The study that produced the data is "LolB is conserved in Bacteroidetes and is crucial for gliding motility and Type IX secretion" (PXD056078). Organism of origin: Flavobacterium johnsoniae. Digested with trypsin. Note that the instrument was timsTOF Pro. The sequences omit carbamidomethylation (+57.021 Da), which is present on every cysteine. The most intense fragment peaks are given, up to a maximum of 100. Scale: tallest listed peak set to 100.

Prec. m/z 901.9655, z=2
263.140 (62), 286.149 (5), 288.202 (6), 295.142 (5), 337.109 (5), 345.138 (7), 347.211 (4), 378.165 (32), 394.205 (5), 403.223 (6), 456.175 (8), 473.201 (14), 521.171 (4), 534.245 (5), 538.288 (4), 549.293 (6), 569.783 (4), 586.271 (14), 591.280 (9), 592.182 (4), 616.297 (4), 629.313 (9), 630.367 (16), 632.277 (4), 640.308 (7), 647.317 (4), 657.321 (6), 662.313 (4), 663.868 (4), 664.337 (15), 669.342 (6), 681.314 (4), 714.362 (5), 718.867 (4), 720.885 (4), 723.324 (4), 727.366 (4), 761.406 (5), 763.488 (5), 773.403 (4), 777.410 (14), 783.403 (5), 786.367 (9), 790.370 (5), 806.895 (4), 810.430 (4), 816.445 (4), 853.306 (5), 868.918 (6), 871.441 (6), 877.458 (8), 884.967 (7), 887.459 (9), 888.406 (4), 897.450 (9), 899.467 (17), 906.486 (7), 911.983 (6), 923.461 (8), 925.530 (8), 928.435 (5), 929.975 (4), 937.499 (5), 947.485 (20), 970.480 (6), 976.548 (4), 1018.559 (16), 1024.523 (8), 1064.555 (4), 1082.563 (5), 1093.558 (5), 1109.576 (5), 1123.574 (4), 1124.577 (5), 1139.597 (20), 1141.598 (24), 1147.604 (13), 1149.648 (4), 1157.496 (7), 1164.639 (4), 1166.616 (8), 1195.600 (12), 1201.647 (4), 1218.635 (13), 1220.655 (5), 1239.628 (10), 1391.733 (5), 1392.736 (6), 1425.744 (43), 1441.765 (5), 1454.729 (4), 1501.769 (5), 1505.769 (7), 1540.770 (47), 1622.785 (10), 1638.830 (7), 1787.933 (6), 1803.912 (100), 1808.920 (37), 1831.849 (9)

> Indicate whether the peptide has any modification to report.
Negative.

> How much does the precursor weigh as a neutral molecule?
It comes to 1801.916 Da, via (m/z − 1.00728) × 2.

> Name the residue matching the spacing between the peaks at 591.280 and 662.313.
The interval measures 71.033 and matches alanine (A), residue mass 71.037.

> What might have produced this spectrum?
TTVTNFGLAHVANVDPF (prob. 99%)

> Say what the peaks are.
y2 (263.140) | y3 (378.165) | b4 (403.223) | y5 (591.280) | y6 (662.313) | b6 (664.337) | b9-H2O (887.459) | b10-H2O (1024.523) | y10-H2O (1064.555) | y10 (1082.563) | b11-H2O (1123.574) | b11-NH3 (1124.577) | y11 (1139.597) | b11 (1141.598) | b12-NH3 (1195.600) | b14 (1425.744) | y14 (1501.769) | b15 (1540.770)

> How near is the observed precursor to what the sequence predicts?
By calculation the m/z is 901.9572, which means an error of +9.2 ppm.

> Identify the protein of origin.
Outer membrane protein beta-barrel domain-containing protein (SAMN05444388_104137, A0A1M5MDL2), residues 172 to 188; number of other genes with the same peptide: 1.

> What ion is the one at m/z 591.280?
The peak at m/z 591.280 comes from y5, that is, the last 5 residues (NVDPF), charge 1+.

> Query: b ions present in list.
b4, b6, b11, b14 and b15.